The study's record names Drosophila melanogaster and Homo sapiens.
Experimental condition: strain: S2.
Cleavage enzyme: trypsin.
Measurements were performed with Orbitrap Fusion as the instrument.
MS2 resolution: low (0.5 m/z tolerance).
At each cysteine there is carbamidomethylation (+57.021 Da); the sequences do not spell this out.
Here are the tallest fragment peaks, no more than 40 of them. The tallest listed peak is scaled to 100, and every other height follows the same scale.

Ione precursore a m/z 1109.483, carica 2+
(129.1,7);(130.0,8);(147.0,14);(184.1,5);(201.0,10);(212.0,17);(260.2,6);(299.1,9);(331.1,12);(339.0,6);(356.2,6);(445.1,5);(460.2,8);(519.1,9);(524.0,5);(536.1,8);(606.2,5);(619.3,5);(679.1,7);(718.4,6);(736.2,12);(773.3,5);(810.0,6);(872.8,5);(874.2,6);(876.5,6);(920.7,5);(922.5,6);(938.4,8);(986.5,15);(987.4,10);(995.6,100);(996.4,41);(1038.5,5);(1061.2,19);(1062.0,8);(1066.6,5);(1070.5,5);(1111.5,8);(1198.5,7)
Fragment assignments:
129.1,y1-H2O
130.0,y1-NH3
147.0,y1
201.0,a2
212.0,b2-NH3
260.2,y2
331.1,y3
445.1,y4
679.1,y6
718.4,y7-H2O
736.2,y7
874.2,b9-NH3
938.4,y9
986.5,y19-H2O++
995.6,y19++
1198.5,y11
Likeliest peptide: DIPNSGYSGEEMSDGSFNALK - 0.90
Share of listed intensity explained: 54%
Protein: Nuclear cap-binding protein subunit 1 (Cbp80, Q7K4N3)
Species: Drosophila melanogaster